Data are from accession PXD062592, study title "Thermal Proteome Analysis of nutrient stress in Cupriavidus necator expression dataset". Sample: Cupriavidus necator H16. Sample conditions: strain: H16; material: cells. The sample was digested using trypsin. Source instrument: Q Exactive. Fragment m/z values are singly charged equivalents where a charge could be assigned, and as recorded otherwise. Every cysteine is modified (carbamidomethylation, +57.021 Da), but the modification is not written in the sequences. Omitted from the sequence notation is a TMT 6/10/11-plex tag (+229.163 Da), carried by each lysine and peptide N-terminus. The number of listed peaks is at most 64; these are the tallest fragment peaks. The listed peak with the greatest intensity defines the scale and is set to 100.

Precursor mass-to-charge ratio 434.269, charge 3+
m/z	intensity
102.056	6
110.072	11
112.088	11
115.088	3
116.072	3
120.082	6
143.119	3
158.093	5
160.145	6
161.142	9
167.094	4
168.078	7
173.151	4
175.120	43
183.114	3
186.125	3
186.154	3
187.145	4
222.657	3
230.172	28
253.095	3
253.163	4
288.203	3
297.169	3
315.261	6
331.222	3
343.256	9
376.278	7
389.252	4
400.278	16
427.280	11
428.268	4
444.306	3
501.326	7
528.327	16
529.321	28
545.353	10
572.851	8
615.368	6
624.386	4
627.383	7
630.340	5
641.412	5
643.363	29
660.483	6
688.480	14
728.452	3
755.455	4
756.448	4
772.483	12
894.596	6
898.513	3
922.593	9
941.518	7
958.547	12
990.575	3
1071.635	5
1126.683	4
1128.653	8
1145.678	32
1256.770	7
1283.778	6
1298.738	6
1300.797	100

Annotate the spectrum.
175.120 (y1) | 331.222 (y2) | 444.306 (y3) | 222.657 (y3²⁺) | 545.353 (y4) | 772.483 (y6) | 958.547 (y8) | 343.256 (b1) | 400.278 (b2) | 529.321 (b3) | 643.363 (b4) | 756.448 (b5) | 1126.683 (b8) | 158.093 (y1-NH3) | 427.280 (y3-NH3) | 528.327 (y4-NH3) | 641.412 (y5-NH3) | 755.455 (y6-NH3) | 941.518 (y8-NH3) | 315.261 (a1) | 501.326 (a3) | 615.368 (a4) | 728.452 (a5) | 428.268 (precursor-H2O³⁺) | 1300.797 (precursor) | 102.056 (immonium E) | 112.088 (immonium R-NH3) | 230.172 (intact tag)

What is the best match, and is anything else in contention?
IGENLTIRR
Match probability: 99%
Not ruled out: none in contention